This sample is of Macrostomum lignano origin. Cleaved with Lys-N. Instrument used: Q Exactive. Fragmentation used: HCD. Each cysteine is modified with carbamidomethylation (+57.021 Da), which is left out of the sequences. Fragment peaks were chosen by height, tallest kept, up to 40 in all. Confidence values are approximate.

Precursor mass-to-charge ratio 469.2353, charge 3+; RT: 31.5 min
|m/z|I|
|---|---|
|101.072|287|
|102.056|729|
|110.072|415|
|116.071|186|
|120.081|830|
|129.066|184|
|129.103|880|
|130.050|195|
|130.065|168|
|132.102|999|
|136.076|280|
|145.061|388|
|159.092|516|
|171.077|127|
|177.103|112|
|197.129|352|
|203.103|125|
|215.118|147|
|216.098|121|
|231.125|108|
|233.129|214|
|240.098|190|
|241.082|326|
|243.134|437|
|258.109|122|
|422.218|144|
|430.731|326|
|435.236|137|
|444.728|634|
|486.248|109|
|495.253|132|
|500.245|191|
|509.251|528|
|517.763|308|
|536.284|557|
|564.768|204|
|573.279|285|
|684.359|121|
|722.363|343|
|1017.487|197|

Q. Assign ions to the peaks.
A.
132.102 → y1
120.081 → imm. F
102.056 → imm. E
444.728 → b7^2+
509.251 → b8^2+
243.134 → y2-H2O
110.072 → imm. H
101.072 → imm. Q
573.279 → b9^2+
564.768 → b9-NH3^2+
1017.487 → b8
684.359 → b5

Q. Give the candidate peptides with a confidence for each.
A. KHRFDGFEQEL (almost certain)

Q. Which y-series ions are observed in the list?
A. y1.